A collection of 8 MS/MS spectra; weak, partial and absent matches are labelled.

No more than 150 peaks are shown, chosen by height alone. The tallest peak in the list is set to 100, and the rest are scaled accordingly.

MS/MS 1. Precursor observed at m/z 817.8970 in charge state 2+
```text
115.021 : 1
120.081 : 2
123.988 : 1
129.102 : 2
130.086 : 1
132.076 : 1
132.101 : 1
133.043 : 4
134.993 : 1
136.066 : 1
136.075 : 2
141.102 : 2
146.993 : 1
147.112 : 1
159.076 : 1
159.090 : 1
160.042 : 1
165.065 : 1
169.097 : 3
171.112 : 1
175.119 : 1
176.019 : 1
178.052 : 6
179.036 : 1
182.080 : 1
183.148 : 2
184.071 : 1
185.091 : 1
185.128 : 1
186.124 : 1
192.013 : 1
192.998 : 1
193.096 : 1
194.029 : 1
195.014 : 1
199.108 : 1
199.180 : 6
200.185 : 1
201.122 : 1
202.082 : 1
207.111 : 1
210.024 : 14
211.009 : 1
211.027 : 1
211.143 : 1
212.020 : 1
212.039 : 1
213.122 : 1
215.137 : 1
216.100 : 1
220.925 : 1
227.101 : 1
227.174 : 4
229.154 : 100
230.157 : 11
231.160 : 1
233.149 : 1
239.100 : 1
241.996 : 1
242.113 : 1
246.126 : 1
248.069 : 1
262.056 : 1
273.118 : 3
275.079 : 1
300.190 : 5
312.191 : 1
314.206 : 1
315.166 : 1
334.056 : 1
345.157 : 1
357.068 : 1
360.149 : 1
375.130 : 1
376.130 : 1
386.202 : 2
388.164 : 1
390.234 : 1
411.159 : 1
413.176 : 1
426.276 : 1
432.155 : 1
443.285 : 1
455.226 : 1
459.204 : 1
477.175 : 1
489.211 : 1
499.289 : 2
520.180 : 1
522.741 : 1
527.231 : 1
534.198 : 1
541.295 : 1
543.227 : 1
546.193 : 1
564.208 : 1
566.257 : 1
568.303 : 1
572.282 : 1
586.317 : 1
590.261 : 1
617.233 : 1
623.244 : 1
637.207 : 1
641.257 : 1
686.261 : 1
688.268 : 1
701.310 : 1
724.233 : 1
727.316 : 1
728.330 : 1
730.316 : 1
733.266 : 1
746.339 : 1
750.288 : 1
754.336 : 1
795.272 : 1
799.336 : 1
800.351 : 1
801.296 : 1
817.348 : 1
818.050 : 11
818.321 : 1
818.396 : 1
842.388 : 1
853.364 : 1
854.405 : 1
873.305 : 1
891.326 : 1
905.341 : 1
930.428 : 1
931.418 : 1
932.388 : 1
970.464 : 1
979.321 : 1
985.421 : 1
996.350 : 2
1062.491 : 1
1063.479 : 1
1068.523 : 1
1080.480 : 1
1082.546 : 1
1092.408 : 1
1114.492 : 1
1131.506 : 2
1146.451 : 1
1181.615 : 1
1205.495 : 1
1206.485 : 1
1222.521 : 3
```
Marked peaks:
| m/z | ion |
|---|---|
| 132.101 | y(1) |
| 229.154 | y(2) |
| 300.190 | y(3) |
| 227.174 | b(2) |
| 314.206 | b(3) |
| 499.289 | b(5) |
| 586.317 | b(6) |
| 1062.491 | b(10) |
| 1222.521 | b(11) |
| 211.143 | y(2)-H2O |
| 568.303 | b(6)-H2O |
| 728.330 | b(7)-H2O |
| 930.428 | b(9)-H2O |
| 931.418 | b(9)-NH3 |
| 1205.495 | b(11)-NH3 |
| 199.180 | a(2) |
| 141.102 | internal AP-CO |
| 159.076 | internal AS |
| 169.097 | internal AP |
| 184.071 | internal SN-H2O |
| 185.128 | internal LA |
| 201.122 | internal IS |
| 202.082 | internal SN |
| 248.069 | internal SC[Carbamidomethyl] |
| 273.118 | internal SNA |
| 275.079 | internal NC[Carbamidomethyl] |
| 315.166 | internal ISN |
| 345.157 | internal C[Carbamidomethyl]LA |
| 360.149 | internal SNAS |
| 376.130 | internal TNC[Carbamidomethyl] |
| 386.202 | internal ISNA |
| 388.164 | internal NC[Carbamidomethyl]L |
| 459.204 | internal NC[Carbamidomethyl]LA |
| 477.175 | internal C[Carbamidomethyl]TTN |
| 489.211 | internal TNC[Carbamidomethyl]L |
| 133.043 | C(cam) immonium |
| 200.185 | a(2) iso1 |
| 230.157 | y(2) iso1 |
| 231.160 | y(2) iso2 |
Candidate: IISNASC[Carbamidomethyl]TTNC[Carbamidomethyl]LAPL - strong

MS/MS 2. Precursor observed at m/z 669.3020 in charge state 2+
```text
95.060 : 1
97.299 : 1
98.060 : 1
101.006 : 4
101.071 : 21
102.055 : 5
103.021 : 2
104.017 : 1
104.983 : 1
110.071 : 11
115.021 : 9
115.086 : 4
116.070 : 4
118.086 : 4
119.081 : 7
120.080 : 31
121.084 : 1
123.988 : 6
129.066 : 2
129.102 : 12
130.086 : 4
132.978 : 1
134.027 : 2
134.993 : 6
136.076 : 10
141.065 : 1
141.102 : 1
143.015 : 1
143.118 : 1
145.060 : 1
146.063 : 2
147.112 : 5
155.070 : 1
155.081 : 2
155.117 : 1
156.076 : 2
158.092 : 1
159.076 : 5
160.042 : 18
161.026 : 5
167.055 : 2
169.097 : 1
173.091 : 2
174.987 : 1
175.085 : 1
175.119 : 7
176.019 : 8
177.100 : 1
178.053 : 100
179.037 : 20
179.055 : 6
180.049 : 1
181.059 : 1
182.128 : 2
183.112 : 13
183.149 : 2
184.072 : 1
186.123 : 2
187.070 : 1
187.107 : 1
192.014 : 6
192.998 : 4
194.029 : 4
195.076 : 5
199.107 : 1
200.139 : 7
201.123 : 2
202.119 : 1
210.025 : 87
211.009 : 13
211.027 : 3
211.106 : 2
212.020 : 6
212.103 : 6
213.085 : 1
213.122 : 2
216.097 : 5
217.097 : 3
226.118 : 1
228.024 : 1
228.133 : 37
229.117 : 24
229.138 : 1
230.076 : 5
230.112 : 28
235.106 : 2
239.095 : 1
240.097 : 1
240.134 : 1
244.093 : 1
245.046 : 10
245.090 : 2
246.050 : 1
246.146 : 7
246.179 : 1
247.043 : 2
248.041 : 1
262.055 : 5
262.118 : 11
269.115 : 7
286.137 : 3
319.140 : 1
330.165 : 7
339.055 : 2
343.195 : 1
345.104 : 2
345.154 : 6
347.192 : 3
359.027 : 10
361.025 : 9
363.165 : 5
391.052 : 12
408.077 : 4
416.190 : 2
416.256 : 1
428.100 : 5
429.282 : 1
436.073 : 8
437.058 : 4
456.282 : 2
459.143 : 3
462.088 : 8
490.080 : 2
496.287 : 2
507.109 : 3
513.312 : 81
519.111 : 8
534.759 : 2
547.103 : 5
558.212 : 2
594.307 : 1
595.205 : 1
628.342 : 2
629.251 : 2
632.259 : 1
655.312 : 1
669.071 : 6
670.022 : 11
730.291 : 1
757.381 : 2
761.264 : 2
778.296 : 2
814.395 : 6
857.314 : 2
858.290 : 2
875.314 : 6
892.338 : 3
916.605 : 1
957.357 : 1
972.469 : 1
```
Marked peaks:
| m/z | ion |
|---|---|
| 118.086 | y(1) |
| 246.146 | y(2) |
| 347.192 | y(3) |
| 262.118 | b(2) |
| 363.165 | b(3) |
| 778.296 | b(7) |
| 892.338 | b(8) |
| 228.133 | y(2)-H2O |
| 229.117 | y(2)-NH3 |
| 330.165 | y(3)-NH3 |
| 245.090 | b(2)-NH3 |
| 345.154 | b(3)-H2O |
| 416.190 | b(4)-H2O |
| 761.264 | b(7)-NH3 |
| 875.314 | b(8)-NH3 |
| 101.071 | Q immonium |
| 120.080 | F immonium |
| 121.084 | F immonium iso1 |
| 229.138 | y(2)-H2O iso1 |
Candidate: FNTANDDNVTQV - strong

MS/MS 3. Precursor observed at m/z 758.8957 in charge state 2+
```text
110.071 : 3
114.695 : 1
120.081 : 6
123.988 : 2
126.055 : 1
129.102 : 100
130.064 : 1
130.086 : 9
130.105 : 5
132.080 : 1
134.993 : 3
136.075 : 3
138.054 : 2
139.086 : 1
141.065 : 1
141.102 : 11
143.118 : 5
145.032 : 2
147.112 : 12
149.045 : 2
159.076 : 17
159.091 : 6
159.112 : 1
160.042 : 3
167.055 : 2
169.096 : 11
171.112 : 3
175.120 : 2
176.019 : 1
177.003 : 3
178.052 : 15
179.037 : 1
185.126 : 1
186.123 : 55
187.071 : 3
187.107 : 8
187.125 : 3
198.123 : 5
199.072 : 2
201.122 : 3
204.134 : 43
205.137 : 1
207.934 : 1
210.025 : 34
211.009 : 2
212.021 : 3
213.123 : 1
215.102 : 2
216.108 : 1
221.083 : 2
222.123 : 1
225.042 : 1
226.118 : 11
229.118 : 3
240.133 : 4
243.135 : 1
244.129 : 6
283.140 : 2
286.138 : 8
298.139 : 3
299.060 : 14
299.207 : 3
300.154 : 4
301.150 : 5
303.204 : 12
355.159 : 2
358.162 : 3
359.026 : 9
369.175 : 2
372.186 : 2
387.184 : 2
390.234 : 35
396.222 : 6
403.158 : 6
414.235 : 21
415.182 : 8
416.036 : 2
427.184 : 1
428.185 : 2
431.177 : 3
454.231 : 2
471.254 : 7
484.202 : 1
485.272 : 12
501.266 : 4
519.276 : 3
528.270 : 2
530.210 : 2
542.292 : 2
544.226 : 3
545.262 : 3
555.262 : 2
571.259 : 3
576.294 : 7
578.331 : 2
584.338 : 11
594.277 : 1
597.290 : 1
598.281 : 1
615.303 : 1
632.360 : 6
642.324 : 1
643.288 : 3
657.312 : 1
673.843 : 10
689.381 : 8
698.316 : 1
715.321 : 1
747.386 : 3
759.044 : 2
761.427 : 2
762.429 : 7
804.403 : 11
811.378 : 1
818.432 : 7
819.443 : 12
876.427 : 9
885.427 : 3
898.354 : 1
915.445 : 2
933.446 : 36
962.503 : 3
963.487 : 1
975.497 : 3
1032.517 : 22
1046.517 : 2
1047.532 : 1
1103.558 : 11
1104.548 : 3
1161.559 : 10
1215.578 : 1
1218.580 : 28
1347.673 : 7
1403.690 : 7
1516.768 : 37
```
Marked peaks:
| m/z | ion |
|---|---|
| 147.112 | y(1) |
| 204.134 | y(2) |
| 303.204 | y(3) |
| 390.234 | y(4) |
| 519.276 | y(5) |
| 632.360 | y(6) |
| 804.403 | y(7) |
| 933.446 | y(8) |
| 1032.517 | y(9) |
| 1103.558 | y(10) |
| 1218.580 | y(11) |
| 673.843 | y(12)(2+) |
| 1403.690 | y(13) |
| 171.112 | b(2) |
| 299.207 | b(3) |
| 414.235 | b(4) |
| 485.272 | b(5) |
| 584.338 | b(6) |
| 885.427 | b(8) |
| 129.102 | y(1)-H2O |
| 130.086 | y(1)-NH3 |
| 186.123 | y(2)-H2O |
| 187.107 | y(2)-NH3 |
| 501.266 | y(5)-H2O |
| 915.445 | y(8)-H2O |
| 396.222 | b(4)-H2O |
| 143.118 | a(2) |
| 226.118 | internal SVG-H2O |
| 244.129 | internal SVG |
| 286.138 | internal DAV |
| 300.154 | internal AVE |
| 301.150 | internal GKD |
| 372.186 | internal GKDA |
| 415.182 | internal ED[Carbamidomethyl]L |
| 544.226 | internal ED[Carbamidomethyl]LE |
| 130.105 | y(1)-H2O iso1 |
| 187.125 | y(2)-H2O iso1 |
| 205.137 | y(2) iso1 |
Candidate: LGKDAVED[Carbamidomethyl]LESVGK - weak; or LGKDAVE[Carbamidomethyl]DLESVGK - very weak
The doubt is over which residue is modified.

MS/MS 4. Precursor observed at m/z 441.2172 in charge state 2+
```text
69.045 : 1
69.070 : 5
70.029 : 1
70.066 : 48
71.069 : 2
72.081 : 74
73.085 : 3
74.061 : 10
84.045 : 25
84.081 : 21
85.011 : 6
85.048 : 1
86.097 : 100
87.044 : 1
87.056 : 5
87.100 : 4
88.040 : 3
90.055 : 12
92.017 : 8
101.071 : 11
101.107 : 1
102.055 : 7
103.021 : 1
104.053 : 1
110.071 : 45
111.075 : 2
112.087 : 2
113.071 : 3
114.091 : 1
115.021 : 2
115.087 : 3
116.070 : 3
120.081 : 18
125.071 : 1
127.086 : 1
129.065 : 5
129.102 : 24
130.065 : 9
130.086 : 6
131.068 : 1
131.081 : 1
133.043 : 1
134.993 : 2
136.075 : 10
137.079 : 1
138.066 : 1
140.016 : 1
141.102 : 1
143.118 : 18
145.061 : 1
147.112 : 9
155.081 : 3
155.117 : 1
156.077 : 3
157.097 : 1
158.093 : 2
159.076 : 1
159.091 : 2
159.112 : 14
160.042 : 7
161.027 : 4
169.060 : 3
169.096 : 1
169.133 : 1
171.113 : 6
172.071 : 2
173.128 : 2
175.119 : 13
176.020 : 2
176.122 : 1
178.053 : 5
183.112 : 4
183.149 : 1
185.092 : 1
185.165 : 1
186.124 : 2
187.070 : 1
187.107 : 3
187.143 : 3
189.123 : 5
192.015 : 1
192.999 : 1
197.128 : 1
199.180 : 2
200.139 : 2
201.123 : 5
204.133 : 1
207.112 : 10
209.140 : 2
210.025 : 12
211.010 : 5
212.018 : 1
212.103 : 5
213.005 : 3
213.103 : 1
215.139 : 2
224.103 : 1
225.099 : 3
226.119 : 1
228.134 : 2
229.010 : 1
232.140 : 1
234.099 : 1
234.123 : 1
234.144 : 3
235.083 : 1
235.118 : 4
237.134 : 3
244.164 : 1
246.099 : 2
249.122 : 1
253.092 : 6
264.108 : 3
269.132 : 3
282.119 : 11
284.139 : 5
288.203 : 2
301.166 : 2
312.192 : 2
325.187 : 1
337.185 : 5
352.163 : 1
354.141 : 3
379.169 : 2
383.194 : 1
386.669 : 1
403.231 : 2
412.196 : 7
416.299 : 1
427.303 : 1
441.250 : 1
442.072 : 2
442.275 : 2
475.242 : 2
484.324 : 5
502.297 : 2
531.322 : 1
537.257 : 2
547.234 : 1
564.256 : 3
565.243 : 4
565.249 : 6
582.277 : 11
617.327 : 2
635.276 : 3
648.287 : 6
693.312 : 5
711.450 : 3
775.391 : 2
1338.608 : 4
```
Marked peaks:
| m/z | ion |
|---|---|
| 90.055 | y(1) |
| 189.123 | y(2) |
| 145.061 | b(2) |
| 282.119 | b(3) |
| 379.169 | b(4) |
| 565.249 | b(5) |
| 693.312 | b(6) |
| 171.113 | y(2)-H2O |
| 264.108 | b(3)-H2O |
| 547.234 | b(5)-H2O |
| 537.257 | a(5) |
| 412.196 | internal PWQ |
| 70.066 | P immonium |
| 72.081 | V immonium |
| 84.045 | Q-NH3 immonium |
| 101.071 | Q immonium |
| 110.071 | H immonium |
| 159.091 | W immonium |
| 71.069 | P immonium iso1 |
| 73.085 | V immonium iso1 |
| 85.048 | Q-NH3 immonium iso1 |
| 111.075 | H immonium iso1 |
Candidate: GSHPWQVA - weak

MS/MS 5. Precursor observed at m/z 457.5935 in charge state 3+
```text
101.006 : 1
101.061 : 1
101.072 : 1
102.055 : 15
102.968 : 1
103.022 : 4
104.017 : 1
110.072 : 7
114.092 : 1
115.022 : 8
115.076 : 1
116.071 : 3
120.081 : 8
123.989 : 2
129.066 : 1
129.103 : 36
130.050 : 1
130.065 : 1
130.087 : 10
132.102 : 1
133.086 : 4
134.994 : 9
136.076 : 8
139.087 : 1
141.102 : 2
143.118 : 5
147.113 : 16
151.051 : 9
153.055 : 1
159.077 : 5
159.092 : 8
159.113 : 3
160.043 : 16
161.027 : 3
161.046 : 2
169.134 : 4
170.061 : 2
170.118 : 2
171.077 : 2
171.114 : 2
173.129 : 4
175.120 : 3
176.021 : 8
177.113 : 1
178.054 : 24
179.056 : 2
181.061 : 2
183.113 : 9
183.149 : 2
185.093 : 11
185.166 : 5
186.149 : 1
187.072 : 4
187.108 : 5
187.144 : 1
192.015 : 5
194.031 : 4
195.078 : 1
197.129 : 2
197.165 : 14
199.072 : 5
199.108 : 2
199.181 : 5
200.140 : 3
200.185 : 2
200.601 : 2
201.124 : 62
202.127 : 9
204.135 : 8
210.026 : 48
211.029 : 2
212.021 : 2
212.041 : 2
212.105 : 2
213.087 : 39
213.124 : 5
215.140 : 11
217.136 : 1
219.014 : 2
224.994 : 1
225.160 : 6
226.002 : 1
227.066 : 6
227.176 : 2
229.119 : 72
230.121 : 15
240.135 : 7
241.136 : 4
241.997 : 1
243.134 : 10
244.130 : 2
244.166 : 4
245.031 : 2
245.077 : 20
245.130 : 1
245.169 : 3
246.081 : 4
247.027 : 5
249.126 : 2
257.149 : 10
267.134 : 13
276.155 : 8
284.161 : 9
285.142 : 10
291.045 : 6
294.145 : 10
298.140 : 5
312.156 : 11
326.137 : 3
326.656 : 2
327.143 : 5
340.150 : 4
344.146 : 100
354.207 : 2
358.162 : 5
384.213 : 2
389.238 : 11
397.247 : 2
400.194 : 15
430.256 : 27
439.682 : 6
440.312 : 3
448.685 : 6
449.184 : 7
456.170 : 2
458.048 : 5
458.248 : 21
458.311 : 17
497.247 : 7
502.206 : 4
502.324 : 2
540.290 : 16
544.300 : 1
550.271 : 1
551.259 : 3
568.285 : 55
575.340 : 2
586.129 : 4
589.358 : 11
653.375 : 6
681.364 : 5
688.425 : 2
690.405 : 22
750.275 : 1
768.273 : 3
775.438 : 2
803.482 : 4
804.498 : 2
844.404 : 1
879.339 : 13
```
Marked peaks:
| m/z | ion |
|---|---|
| 147.113 | y(1) |
| 276.155 | y(2) |
| 389.238 | y(3) |
| 502.324 | y(4) |
| 589.358 | y(5) |
| 690.405 | y(6) |
| 803.482 | y(7) |
| 400.194 | b(3) |
| 200.601 | b(3)(2+) |
| 497.247 | b(4) |
| 249.126 | b(4)(2+) |
| 568.285 | b(5) |
| 681.364 | b(6) |
| 129.103 | y(1)-H2O |
| 130.087 | y(1)-NH3 |
| 550.271 | b(5)-H2O |
| 551.259 | b(5)-NH3 |
| 101.072 | a(1) |
| 540.290 | a(5) |
| 653.375 | a(6) |
| 102.055 | E immonium |
Candidate: QRDPAITSILEK - very strong

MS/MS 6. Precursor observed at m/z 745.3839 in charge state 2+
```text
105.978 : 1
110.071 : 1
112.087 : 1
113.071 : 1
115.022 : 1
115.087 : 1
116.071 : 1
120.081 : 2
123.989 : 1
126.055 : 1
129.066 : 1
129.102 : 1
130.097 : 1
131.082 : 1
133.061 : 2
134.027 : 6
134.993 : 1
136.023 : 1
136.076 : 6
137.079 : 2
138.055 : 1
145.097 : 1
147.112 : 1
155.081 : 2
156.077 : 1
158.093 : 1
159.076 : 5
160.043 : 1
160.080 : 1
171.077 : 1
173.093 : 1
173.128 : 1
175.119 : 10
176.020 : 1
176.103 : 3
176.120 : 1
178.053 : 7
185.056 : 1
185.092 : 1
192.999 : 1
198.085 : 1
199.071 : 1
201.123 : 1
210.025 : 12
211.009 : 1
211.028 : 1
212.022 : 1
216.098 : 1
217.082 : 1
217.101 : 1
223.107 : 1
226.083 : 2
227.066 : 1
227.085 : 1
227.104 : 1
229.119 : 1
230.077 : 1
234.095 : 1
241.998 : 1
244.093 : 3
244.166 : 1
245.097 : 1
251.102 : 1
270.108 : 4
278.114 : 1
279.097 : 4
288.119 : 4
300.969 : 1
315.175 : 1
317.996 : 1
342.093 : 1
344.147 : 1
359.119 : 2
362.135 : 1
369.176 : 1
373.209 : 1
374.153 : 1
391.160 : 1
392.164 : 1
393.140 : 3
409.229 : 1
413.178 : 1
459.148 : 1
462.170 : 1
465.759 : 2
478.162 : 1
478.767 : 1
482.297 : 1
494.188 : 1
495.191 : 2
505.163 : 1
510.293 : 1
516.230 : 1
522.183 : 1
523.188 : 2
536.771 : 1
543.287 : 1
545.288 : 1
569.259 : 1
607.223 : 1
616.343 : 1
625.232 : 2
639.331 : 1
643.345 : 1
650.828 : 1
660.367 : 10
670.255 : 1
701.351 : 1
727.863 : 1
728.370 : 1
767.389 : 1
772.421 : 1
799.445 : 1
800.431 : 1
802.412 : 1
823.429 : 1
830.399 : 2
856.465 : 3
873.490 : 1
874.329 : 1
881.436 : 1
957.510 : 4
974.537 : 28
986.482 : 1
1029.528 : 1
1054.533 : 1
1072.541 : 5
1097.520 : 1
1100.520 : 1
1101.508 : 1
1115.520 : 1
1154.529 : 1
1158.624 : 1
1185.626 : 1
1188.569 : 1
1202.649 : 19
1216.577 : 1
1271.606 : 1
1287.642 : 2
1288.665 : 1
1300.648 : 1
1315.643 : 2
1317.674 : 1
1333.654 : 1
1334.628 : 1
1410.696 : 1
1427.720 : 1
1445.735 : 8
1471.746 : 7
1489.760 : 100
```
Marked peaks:
| m/z | ion |
|---|---|
| 175.119 | y(1) |
| 660.367 | y(6) |
| 873.490 | y(8) |
| 974.537 | y(9) |
| 545.288 | y(10)(2+) |
| 1202.649 | y(11) |
| 1317.674 | y(12) |
| 173.093 | b(2) |
| 288.119 | b(3) |
| 516.230 | b(5) |
| 830.399 | b(8) |
| 1216.577 | b(12) |
| 1315.643 | b(13) |
| 158.093 | y(1)-NH3 |
| 643.345 | y(6)-NH3 |
| 799.445 | y(7)-NH3 |
| 856.465 | y(8)-NH3 |
| 957.510 | y(9)-NH3 |
| 478.767 | y(9)-H2O(2+) |
| 1072.541 | y(10)-NH3 |
| 536.771 | y(10)-NH3(2+) |
| 1185.626 | y(11)-NH3 |
| 1300.648 | y(12)-NH3 |
| 650.828 | y(12)-NH3(2+) |
| 701.351 | y(13)-NH3(2+) |
| 155.081 | b(2)-H2O |
| 270.108 | b(3)-H2O |
| 1097.520 | b(11)-H2O |
| 145.097 | a(2) |
| 1489.760 | precursor |
| 315.175 | internal TGR |
| 344.147 | internal DLD |
| 112.087 | R-NH3 immonium |
| 176.120 | y(1) iso1 |
Candidate: ATDLDTGRPSTTVR - strong

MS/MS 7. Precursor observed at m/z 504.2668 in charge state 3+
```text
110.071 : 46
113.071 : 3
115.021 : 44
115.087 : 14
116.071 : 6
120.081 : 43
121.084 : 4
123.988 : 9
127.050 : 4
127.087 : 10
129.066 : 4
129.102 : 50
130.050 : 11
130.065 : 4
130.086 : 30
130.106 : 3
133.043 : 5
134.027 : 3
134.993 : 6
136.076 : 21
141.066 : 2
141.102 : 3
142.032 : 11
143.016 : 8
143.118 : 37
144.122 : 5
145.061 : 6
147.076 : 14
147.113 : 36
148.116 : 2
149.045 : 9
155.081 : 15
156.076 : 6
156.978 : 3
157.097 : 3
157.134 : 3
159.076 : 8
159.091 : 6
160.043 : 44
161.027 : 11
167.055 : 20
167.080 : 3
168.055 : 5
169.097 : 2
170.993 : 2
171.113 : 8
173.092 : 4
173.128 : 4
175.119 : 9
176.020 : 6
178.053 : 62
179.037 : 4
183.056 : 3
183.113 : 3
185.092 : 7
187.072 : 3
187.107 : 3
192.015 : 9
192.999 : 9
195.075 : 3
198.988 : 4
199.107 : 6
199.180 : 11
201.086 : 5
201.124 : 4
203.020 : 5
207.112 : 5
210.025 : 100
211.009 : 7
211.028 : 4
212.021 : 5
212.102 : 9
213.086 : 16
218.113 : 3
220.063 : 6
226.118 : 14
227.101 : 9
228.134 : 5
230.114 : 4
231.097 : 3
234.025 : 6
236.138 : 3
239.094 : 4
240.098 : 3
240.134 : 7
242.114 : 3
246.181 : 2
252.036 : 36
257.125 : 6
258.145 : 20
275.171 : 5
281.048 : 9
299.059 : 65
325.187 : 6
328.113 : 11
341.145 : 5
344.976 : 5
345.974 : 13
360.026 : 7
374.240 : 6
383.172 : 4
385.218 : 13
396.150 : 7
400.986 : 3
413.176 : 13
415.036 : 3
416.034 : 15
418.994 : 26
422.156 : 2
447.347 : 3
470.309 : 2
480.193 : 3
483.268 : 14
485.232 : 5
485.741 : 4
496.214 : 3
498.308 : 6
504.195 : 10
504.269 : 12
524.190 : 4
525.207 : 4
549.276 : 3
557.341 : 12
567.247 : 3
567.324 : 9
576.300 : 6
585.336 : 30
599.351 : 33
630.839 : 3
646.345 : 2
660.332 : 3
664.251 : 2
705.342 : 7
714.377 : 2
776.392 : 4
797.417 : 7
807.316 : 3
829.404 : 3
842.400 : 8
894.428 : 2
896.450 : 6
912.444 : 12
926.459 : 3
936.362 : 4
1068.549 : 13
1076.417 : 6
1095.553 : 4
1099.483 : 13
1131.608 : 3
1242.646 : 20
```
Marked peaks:
| m/z | ion |
|---|---|
| 147.113 | y(1) |
| 275.171 | y(2) |
| 374.240 | y(3) |
| 599.351 | y(5) |
| 714.377 | y(6) |
| 829.404 | y(7) |
| 926.459 | y(8) |
| 385.218 | b(3) |
| 498.308 | b(4) |
| 585.336 | b(5) |
| 797.417 | b(7) |
| 912.444 | b(8) |
| 129.102 | y(1)-H2O |
| 130.086 | y(1)-NH3 |
| 258.145 | y(2)-NH3 |
| 127.087 | b(2)-NH3(2+) |
| 567.324 | b(5)-H2O |
| 894.428 | b(8)-H2O |
| 470.309 | a(4) |
| 557.341 | a(5) |
| 504.269 | precursor(3+) |
| 148.116 | y(1) iso1 |
Candidate: LRDLSPDDPQVQK - very strong

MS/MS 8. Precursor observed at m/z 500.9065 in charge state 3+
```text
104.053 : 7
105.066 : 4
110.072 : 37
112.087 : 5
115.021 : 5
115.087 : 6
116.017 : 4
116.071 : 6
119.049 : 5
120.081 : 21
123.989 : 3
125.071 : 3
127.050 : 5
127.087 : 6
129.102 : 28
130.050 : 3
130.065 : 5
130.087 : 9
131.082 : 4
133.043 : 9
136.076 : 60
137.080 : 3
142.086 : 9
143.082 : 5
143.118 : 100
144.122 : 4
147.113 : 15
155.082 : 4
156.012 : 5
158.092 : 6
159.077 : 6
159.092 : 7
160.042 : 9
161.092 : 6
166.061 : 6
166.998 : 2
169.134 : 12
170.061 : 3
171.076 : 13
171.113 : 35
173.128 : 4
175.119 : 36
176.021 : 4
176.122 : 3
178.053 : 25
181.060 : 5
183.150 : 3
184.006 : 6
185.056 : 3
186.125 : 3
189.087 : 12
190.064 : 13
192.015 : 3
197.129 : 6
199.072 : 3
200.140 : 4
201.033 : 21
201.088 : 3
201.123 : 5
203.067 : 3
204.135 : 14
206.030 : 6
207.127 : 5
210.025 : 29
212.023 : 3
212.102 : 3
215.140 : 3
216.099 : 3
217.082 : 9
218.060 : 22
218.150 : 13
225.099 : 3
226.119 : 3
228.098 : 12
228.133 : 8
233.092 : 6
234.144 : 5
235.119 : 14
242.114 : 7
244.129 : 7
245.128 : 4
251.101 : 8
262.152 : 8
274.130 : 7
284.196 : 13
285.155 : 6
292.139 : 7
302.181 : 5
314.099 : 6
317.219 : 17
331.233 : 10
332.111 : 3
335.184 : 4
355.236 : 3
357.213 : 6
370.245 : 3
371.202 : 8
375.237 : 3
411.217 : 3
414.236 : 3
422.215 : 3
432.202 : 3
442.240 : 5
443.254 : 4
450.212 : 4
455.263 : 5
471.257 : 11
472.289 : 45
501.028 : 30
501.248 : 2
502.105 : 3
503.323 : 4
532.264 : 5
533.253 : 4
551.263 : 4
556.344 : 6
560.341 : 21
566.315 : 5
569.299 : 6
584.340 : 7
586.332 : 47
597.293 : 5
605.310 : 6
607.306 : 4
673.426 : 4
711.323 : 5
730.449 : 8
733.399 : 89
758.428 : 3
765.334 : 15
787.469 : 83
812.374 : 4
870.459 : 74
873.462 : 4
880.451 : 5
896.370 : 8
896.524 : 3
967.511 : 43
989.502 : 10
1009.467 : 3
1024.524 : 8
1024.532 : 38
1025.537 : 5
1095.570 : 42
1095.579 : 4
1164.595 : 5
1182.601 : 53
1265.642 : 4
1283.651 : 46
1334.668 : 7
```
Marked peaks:
| m/z | ion |
|---|---|
| 175.119 | y(1) |
| 262.152 | y(2) |
| 375.237 | y(3) |
| 472.289 | y(4) |
| 586.332 | y(5) |
| 733.399 | y(6) |
| 870.459 | y(7) |
| 967.511 | y(8) |
| 1024.532 | y(9) |
| 1095.570 | y(10) |
| 1182.601 | y(11) |
| 1283.651 | y(12) |
| 218.060 | b(2) |
| 158.092 | y(1)-NH3 |
| 245.128 | y(2)-NH3 |
| 455.263 | y(4)-NH3 |
| 228.133 | y(4)-NH3(2+) |
| 569.299 | y(5)-NH3 |
| 285.155 | y(5)-NH3(2+) |
| 1164.595 | y(11)-H2O |
| 1265.642 | y(12)-H2O |
| 190.064 | a(2) |
| 127.087 | internal GP-CO |
| 131.082 | internal SA-CO |
| 155.082 | internal GP |
| 159.077 | internal SA |
| 161.092 | internal TS-CO |
| 171.076 | internal TS-H2O |
| 173.128 | internal LS-CO |
| 189.087 | internal TS |
| 201.123 | internal LS |
| 212.102 | internal NP |
| 216.099 | internal SAG |
| 226.119 | internal AGP |
| 235.119 | internal PH |
| 292.139 | internal GPH |
| 110.072 | H immonium |
| 112.087 | R-NH3 immonium |
| 120.081 | F immonium |
| 133.043 | C(cam) immonium |
| 176.122 | y(1) iso1 |
| 1025.537 | y(9) iso1 |
Candidate: GC[Carbamidomethyl]TSAGPHFNPLSR - very strong

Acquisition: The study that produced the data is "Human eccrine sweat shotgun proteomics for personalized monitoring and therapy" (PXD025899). Organism of origin: Homo sapiens. Acetonitrile protein precipitation, DTT/iodoacetamide, two-step trypsin digestion, C18 ZipTip desalting, MassPREP digest standard spike; nanoLC M-Class HSS T3 C18 180 min gradient, Q Exactive Plus, positive DDA top10; pooled libraries in split m/z ranges. Proteolysis was carried out with trypsin. Data acquired on Q Exactive Plus. Note that fragments of known charge are reported as if singly charged.